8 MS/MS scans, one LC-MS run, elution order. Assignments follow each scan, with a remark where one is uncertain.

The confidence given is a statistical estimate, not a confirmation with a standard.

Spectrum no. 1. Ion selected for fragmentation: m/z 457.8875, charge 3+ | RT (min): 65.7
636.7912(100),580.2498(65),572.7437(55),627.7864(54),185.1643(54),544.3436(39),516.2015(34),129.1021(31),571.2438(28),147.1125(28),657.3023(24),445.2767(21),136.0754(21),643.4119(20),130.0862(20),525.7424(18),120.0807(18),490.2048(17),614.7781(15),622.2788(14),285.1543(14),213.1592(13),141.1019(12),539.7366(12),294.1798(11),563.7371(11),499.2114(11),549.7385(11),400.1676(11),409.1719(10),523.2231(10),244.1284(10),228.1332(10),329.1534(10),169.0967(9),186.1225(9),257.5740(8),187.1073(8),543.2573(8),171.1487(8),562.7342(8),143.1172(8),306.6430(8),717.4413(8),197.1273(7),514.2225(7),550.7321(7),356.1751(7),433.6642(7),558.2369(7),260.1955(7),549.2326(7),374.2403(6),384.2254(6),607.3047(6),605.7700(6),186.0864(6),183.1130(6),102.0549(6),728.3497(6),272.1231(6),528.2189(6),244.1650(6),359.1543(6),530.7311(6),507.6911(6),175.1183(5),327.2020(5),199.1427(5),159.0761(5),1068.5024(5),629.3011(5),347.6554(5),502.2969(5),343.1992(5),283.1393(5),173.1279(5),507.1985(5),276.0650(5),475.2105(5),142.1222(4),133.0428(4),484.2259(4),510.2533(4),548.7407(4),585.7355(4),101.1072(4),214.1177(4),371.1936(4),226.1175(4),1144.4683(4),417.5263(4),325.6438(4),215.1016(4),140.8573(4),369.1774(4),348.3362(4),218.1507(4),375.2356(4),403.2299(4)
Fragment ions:
m/z 147.1125: y1
m/z 294.1798: y2
m/z 510.2533: y4
m/z 607.3047: y5
m/z 523.2231: y9^2
m/z 580.2498: y10^2
m/z 636.7912: y11^2
m/z 213.1592: b2
m/z 327.2020: b3
m/z 129.1021: y1-H2O
m/z 130.0862: y1-NH3
m/z 514.2225: y9-H2O^2
m/z 571.2438: y10-H2O^2
m/z 627.7864: y11-H2O^2
m/z 185.1643: a2
m/z 101.1072: imm(K)
m/z 102.0549: imm(E)
m/z 120.0807: imm(F)
Plausible peptides: {"VLNVETAPSEFK with a calcium ion in place of two protons (+37.947 Da); the site is not settled": "90%"}
Protein: Glutaredoxin-dependent peroxiredoxin (AXG93_3217s1600, A0A176VXN0)
Protein positions: 203-214

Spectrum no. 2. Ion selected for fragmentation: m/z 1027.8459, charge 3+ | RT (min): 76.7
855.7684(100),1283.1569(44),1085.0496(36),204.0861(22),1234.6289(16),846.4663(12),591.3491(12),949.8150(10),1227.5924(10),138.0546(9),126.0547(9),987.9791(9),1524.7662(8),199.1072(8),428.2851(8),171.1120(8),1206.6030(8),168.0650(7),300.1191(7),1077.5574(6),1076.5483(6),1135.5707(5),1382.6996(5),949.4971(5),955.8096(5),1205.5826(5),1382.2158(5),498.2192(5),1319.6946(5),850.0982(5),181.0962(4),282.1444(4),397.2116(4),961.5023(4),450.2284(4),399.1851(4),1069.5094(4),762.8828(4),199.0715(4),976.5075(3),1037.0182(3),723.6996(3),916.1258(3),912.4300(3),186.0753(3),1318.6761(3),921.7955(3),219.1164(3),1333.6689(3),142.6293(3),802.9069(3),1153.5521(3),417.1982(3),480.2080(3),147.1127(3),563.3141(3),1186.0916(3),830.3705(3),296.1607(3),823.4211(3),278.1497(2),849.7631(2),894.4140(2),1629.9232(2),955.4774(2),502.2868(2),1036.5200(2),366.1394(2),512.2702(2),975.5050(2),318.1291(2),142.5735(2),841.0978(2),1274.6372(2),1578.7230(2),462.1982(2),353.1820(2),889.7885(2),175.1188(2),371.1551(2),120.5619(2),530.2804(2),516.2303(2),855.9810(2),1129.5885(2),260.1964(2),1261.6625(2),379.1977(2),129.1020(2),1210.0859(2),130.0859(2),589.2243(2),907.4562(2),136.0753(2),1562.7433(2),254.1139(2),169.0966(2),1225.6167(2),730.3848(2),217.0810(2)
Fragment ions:
m/z 147.1127: y1
m/z 260.1964: y2
m/z 428.2851: y4
m/z 591.3491: y5
m/z 961.5023: y9
m/z 1129.5885: y11
m/z 1036.5200: y20^2
m/z 1085.0496: y21^2
m/z 1135.5707: y22^2
m/z 1186.0916: y23^2
m/z 1234.6289: y24^2
m/z 1283.1569: y25^2
m/z 1333.6689: y26^2
m/z 1382.2158: y27^2
m/z 217.0810: b2
m/z 318.1291: b3
m/z 516.2303: b5
m/z 912.4300: b9
m/z 129.1020: y1-H2O
m/z 130.0859: y1-NH3
m/z 1076.5483: y21-NH3^2
m/z 1225.6167: y24-H2O^2
m/z 1274.6372: y25-NH3^2
m/z 199.0715: b2-H2O
m/z 300.1191: b3-H2O
m/z 498.2192: b5-H2O
m/z 894.4140: b9-H2O
m/z 278.1497: internal PTP-H2O
m/z 296.1607: internal PTP
m/z 353.1820: internal SPAP
m/z 371.1551: internal PGTD
m/z 136.0753: imm(Y)
m/z 1037.0182: y20^2 iso1
Plausible peptides: {"ESTPTPPTTPPAGFRPETSPAPGTDYPALK isolated at M+1": "99%"}
Calculated monoisotopic mass: 3079.5138 Da
Backbone bonds with an ion: 15 of 29
Protein: C2H2-type domain-containing protein (AXG93_2294s1380, A0A176WEI8)
Protein positions: 98-127

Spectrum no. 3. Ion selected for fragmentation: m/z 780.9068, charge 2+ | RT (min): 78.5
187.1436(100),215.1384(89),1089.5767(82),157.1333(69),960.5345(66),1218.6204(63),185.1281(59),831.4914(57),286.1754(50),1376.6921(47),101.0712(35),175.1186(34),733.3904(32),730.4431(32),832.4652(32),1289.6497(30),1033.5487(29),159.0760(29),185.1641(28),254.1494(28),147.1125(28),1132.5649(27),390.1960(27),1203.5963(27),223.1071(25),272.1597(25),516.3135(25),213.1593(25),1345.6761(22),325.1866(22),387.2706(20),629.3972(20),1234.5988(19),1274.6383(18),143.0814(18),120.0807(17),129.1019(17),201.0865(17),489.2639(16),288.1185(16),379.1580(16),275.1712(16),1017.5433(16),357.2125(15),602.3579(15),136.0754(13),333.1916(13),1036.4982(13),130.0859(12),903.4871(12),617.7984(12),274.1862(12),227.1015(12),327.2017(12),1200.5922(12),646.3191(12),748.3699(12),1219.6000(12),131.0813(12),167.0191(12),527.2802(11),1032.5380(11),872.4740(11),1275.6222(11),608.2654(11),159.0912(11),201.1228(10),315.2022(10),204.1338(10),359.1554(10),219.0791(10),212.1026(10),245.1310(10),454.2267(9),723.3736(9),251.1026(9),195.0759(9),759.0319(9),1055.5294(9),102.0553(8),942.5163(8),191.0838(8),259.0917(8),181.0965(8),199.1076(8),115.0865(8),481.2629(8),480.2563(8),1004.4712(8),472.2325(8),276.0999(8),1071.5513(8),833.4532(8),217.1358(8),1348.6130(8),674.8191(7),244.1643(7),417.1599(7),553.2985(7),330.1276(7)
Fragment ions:
m/z 147.1125: y1
m/z 204.1338: y2
m/z 275.1712: y3
m/z 390.1960: y4
m/z 489.2639: y5
m/z 733.3904: y7
m/z 832.4652: y8
m/z 903.4871: y9
m/z 1017.5433: y10
m/z 1132.5649: y11
m/z 1203.5963: y12
m/z 1274.6383: y13
m/z 1345.6761: y14
m/z 215.1384: b2
m/z 286.1754: b3
m/z 357.2125: b4
m/z 1071.5513: b11
m/z 129.1019: y1-H2O
m/z 130.0859: y1-NH3
m/z 187.1436: a2
m/z 327.2017: internal LAAA
Plausible peptides: {"TLAAADNAVMLVDAGK isolated at M+1": "99%"}
Calculated monoisotopic mass: 1558.8025 Da
Backbone bonds with an ion: 13 of 15
Protein: Tr-type G domain-containing protein (AXG93_1054s1550, A0A176WMT1)
Protein positions: 247-262

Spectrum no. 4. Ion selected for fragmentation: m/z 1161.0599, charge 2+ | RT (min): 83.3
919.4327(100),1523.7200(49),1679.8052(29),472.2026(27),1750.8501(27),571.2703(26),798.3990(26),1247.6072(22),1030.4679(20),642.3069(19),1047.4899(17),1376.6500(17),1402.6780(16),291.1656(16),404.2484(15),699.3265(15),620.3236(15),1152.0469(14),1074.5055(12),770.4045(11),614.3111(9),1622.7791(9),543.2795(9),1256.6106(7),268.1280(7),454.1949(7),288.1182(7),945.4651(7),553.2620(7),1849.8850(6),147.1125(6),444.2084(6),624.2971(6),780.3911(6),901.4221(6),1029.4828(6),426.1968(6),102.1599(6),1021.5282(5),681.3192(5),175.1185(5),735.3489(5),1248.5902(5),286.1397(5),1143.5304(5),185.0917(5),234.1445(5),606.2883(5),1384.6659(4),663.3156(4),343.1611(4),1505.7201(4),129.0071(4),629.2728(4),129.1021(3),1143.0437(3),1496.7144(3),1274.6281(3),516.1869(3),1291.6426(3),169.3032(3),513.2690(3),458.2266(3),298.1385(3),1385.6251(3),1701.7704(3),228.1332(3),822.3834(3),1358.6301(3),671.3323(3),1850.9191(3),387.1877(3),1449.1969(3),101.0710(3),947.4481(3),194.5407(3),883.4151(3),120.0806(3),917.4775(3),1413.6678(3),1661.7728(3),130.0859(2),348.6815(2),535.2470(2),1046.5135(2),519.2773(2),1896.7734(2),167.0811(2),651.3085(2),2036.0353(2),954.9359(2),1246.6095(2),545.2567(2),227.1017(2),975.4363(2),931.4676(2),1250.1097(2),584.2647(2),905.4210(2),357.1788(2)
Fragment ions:
m/z 147.1125: y1
m/z 234.1445: y2
m/z 291.1656: y3
m/z 404.2484: y4
m/z 519.2773: y5
m/z 620.3236: y6
m/z 735.3489: y7
m/z 822.3834: y8
m/z 919.4327: y9
m/z 1047.4899: y10
m/z 1247.6072: y12
m/z 1376.6500: y13
m/z 1523.7200: y14
m/z 1622.7791: y15
m/z 1679.8052: y16
m/z 1750.8501: y17
m/z 185.0917: b2
m/z 286.1397: b3
m/z 343.1611: b4
m/z 472.2026: b5
m/z 571.2703: b6
m/z 642.3069: b7
m/z 699.3265: b8
m/z 798.3990: b9
m/z 945.4651: b10
m/z 1074.5055: b11
m/z 1274.6281: b13
m/z 1402.6780: b14
m/z 129.1021: y1-H2O
m/z 130.0859: y1-NH3
m/z 901.4221: y9-H2O
m/z 1029.4828: y10-H2O
m/z 1030.4679: y10-NH3
m/z 1358.6301: y13-H2O
m/z 1505.7201: y14-H2O
m/z 167.0811: b2-H2O
m/z 268.1280: b3-H2O
m/z 454.1949: b5-H2O
m/z 553.2620: b6-H2O
m/z 681.3192: b8-H2O
m/z 780.3911: b9-H2O
m/z 1143.5304: b12-H2O
m/z 1256.6106: b13-H2O
m/z 1384.6659: b14-H2O
m/z 444.2084: a5
m/z 543.2795: a6
m/z 614.3111: a7
m/z 671.3323: a8
m/z 770.4045: a9
m/z 1046.5135: a11
m/z 1152.0469: p-H2O^2
m/z 228.1332: internal VAG
m/z 288.1182: internal TGE
m/z 357.1788: internal GEVA
m/z 387.1877: internal TGEV
m/z 458.2266: internal ESIQ
m/z 629.2728: internal PSDTDL
m/z 101.0710: imm(Q)
m/z 120.0806: imm(F)
Plausible peptides: {"PSTGEVAGVFESIQPSDTDLGSK": "99%"}
Calculated monoisotopic mass: 2320.1071 Da
Mass error: -0.8 ppm
Backbone bonds with an ion: 20 of 22
Protein: 33 kDa subunit of oxygen evolving system of photosystem II (AXG93_4295s1910, A0A176WD99)
Protein positions: 291-313

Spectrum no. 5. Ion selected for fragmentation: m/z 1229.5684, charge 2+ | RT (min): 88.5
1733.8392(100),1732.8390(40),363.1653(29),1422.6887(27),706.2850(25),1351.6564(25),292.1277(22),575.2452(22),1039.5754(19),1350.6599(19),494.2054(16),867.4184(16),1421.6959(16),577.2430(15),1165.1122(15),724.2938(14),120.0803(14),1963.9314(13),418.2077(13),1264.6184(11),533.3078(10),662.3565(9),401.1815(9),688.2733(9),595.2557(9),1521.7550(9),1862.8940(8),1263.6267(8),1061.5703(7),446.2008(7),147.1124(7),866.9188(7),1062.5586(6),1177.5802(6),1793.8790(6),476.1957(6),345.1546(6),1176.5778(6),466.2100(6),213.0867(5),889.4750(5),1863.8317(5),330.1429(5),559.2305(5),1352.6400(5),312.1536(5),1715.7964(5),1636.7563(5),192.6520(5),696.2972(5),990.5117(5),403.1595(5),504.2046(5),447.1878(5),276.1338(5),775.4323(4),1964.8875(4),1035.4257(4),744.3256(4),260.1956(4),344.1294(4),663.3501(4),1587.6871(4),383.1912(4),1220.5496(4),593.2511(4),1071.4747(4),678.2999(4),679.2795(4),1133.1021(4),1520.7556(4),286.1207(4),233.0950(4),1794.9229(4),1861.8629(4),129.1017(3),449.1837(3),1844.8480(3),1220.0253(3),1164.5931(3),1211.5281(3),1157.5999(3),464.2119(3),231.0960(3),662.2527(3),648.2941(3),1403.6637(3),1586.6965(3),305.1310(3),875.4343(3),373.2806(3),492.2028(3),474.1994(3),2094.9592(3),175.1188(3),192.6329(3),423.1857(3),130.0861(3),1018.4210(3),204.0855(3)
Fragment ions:
m/z 147.1124: y1
m/z 260.1956: y2
m/z 373.2806: y3
m/z 533.3078: y4
m/z 662.3565: y5
m/z 775.4323: y6
m/z 889.4750: y7
m/z 990.5117: y8
m/z 1061.5703: y9
m/z 1176.5778: y10
m/z 1263.6267: y11
m/z 1350.6599: y12
m/z 1421.6959: y13
m/z 1520.7556: y14
m/z 1732.8390: y16
m/z 866.9188: y16^2
m/z 1861.8629: y17
m/z 292.1277: b3
m/z 363.1653: b4
m/z 494.2054: b5
m/z 595.2557: b6
m/z 724.2938: b7
m/z 1035.4257: b10
m/z 129.1017: y1-H2O
m/z 130.0861: y1-NH3
m/z 1403.6637: y13-H2O
m/z 1715.7964: y16-NH3
m/z 1844.8480: y17-NH3
m/z 345.1546: b4-H2O
m/z 476.1957: b5-H2O
m/z 577.2430: b6-H2O
m/z 706.2850: b7-H2O
m/z 466.2100: a5
m/z 696.2972: a7
m/z 276.1338: internal GFA
m/z 312.1536: internal PDV
m/z 383.1912: internal PDVA
m/z 403.1595: internal IEC(cam)
m/z 120.0803: imm(F)
m/z 867.4184: y16^2 iso1
m/z 1177.5802: y10 iso1
m/z 1351.6564: y12 iso1
m/z 1422.6887: y13 iso1
m/z 1521.7550: y14 iso1
m/z 1733.8392: y16 iso1
Plausible peptides: {"SGFAMTEPDVASSDATNIEC(cam)LIK isolated at M+2": "99%"}
Calculated monoisotopic mass: 2455.1247 Da
Backbone bonds with an ion: 19 of 22
Protein: Acyl-CoA dehydrogenase family member 11 (AXG93_1543s1150, A0A176VXF5)
Protein positions: 541-563

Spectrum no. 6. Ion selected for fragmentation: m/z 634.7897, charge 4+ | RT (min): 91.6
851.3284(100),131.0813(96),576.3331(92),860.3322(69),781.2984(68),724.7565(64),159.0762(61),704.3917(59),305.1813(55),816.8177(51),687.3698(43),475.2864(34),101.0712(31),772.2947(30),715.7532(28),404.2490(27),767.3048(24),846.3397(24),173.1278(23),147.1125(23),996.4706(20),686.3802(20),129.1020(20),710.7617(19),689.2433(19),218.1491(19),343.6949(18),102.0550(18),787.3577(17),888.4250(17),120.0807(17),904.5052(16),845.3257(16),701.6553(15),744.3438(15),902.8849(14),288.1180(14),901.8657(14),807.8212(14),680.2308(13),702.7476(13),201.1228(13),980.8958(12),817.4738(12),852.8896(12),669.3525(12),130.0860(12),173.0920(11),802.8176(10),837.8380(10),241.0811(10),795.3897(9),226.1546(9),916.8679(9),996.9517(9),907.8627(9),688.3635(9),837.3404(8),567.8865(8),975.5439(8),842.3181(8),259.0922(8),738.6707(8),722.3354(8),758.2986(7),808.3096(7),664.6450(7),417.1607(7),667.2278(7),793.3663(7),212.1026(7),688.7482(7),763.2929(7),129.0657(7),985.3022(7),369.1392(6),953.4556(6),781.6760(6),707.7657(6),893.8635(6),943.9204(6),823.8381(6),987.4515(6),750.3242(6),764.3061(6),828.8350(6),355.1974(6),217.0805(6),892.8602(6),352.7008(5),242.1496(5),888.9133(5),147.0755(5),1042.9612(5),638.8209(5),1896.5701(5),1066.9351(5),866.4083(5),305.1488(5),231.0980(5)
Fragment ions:
m/z 147.1125: y1
m/z 218.1491: y2
m/z 305.1813: y3
m/z 404.2490: y4
m/z 475.2864: y5
m/z 576.3331: y6
m/z 704.3917: y7
m/z 352.7008: y7^2
m/z 817.4738: y8
m/z 904.5052: y9
m/z 975.5439: y10
m/z 888.4250: y18^2
m/z 996.4706: y20^2
m/z 159.0762: b2
m/z 288.1180: b3
m/z 417.1607: b4
m/z 985.3022: b9
m/z 129.1020: y1-H2O
m/z 130.0860: y1-NH3
m/z 201.1228: y2-NH3
m/z 686.3802: y7-H2O
m/z 687.3698: y7-NH3
m/z 343.6949: y7-H2O^2
m/z 987.4515: y20-H2O^2
m/z 131.0813: a2
m/z 101.0712: imm(Q)
m/z 102.0550: imm(E)
m/z 120.0807: imm(F)
Plausible peptides: {"SAEEQSEADSFGTALASLQTAVSAK, carrying a calcium ion in place of two protons (+37.947 Da) at an undetermined site": "90%"}
Protein: Maintenance of Photosystem II under High light 2 C-terminal domain-containing protein (AXG93_2528s2120, A0A176WPT9)
Protein positions: 161-185

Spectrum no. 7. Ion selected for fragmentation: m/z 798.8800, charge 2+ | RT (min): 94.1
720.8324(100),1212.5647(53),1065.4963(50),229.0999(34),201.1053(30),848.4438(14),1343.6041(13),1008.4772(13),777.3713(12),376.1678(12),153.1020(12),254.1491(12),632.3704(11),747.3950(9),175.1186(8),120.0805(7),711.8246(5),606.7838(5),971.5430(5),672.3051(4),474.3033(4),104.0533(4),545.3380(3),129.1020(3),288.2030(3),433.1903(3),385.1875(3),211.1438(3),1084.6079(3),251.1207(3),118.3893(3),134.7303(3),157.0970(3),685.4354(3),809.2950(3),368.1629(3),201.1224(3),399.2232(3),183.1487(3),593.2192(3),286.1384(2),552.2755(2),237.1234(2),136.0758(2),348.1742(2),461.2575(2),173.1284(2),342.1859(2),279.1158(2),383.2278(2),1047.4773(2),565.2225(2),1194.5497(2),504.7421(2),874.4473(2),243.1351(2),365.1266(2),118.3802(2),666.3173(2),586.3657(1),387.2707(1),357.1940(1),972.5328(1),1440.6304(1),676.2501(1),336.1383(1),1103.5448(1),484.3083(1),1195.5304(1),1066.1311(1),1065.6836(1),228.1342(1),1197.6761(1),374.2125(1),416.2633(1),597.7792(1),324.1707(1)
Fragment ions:
m/z 175.1186: y1
m/z 288.2030: y2
m/z 387.2707: y3
m/z 474.3033: y4
m/z 545.3380: y5
m/z 632.3704: y6
m/z 747.3950: y7
m/z 848.4438: y8
m/z 1008.4772: y9
m/z 504.7421: y9^2
m/z 1065.4963: y10
m/z 1212.5647: y11
m/z 606.7838: y11^2
m/z 1343.6041: y12
m/z 672.3051: y12^2
m/z 720.8324: y13^2
m/z 157.0970: b1
m/z 254.1491: b2
m/z 385.1875: b3
m/z 1047.4773: y10-H2O
m/z 1194.5497: y11-H2O
m/z 1195.5304: y11-NH3
m/z 597.7792: y11-H2O^2
m/z 711.8246: y13-H2O^2
m/z 129.1020: a1
m/z 357.1940: a3
m/z 201.1053: internal PM-CO
m/z 229.0999: internal PM
m/z 251.1207: internal MF-CO
m/z 279.1158: internal MF
m/z 336.1383: internal MFG
m/z 365.1266: internal FGC(cam)
m/z 376.1678: internal PMF
m/z 433.1903: internal PMFG
m/z 593.2192: internal PMFGC(cam)
m/z 104.0533: imm(M)
m/z 120.0805: imm(F)
Plausible peptides: {"(carb)-LPMFGC(cam)TDSASVLR": "80%", "other": "20%"}

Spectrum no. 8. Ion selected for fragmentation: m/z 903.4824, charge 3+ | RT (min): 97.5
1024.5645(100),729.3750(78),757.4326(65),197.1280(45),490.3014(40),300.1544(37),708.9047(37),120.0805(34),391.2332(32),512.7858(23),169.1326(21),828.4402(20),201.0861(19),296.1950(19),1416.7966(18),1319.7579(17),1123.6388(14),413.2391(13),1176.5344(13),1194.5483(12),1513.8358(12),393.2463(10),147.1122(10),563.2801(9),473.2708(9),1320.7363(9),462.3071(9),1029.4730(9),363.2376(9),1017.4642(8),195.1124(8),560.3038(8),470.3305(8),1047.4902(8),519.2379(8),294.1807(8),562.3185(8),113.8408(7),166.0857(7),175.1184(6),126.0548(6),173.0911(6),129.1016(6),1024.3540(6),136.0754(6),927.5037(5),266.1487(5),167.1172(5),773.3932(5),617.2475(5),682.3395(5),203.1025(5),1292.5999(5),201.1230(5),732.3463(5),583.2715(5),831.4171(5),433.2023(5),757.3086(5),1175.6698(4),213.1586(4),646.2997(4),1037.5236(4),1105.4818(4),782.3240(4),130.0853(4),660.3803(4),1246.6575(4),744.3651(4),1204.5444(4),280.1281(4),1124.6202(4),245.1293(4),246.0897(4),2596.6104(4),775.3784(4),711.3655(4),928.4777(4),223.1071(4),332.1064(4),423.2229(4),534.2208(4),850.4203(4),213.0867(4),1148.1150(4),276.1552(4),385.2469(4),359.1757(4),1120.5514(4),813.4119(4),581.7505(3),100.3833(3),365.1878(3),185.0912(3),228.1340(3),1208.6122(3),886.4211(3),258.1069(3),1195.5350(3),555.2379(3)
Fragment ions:
m/z 147.1122: y1
m/z 276.1552: y2
m/z 203.1025: y3^2
m/z 519.2379: y5
m/z 729.3750: y7
m/z 365.1878: y7^2
m/z 828.4402: y8
m/z 927.5037: y9
m/z 1024.5645: y10
m/z 512.7858: y10^2
m/z 1123.6388: y11
m/z 562.3185: y11^2
m/z 1319.7579: y13
m/z 660.3803: y13^2
m/z 1416.7966: y14
m/z 708.9047: y14^2
m/z 1513.8358: y15
m/z 757.4326: y15^2
m/z 1148.1150: y22^2
m/z 201.0861: b2
m/z 300.1544: b3
m/z 413.2391: b4
m/z 560.3038: b5
m/z 732.3463: b7
m/z 831.4171: b8
m/z 1047.4902: b10
m/z 1194.5483: b11
m/z 129.1016: y1-H2O
m/z 130.0853: y1-NH3
m/z 711.3655: y7-H2O
m/z 1037.5236: y20-NH3^2
m/z 813.4119: b8-H2O
m/z 1029.4730: b10-H2O
m/z 1176.5344: b11-H2O
m/z 173.0911: a2
m/z 167.1172: internal PP-CO
m/z 169.1326: internal PV-CO
m/z 195.1124: internal PP
m/z 197.1280: internal PV
m/z 213.1586: internal VL
m/z 228.1340: internal LGG
m/z 245.1293: internal FP
m/z 294.1807: internal PPV
m/z 296.1950: internal PVV
m/z 391.2332: internal PPPV
m/z 393.2463: internal PPVV
m/z 490.3014: internal PPPVV
m/z 583.2715: internal PLGGEE
m/z 120.0805: imm(F)
Plausible peptides: {"AEVLFGDVDTFPPPVVPVVPLGGEEK isolated at M+1": "99%"}
Calculated monoisotopic mass: 2706.4156 Da
Backbone bonds with an ion: 19 of 25

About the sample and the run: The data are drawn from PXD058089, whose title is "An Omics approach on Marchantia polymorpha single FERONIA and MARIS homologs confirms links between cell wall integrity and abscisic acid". Biological source: Marchantia polymorpha. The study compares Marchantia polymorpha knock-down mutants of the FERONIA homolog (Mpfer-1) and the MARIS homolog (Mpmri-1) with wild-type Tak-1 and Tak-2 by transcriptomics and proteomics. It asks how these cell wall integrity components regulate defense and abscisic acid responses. Experimental condition: run type: fraction series; material: thallus with rhizoids; pooled conditions: Tak-1, Tak-2, Mpfer-1, Mpmri-1; extract: strong cation exchange fractionation; fraction: SCX fraction 5. Peptides were generated by digestion with trypsin. MS/MS on Q Exactive Plus, fragmentation by HCD.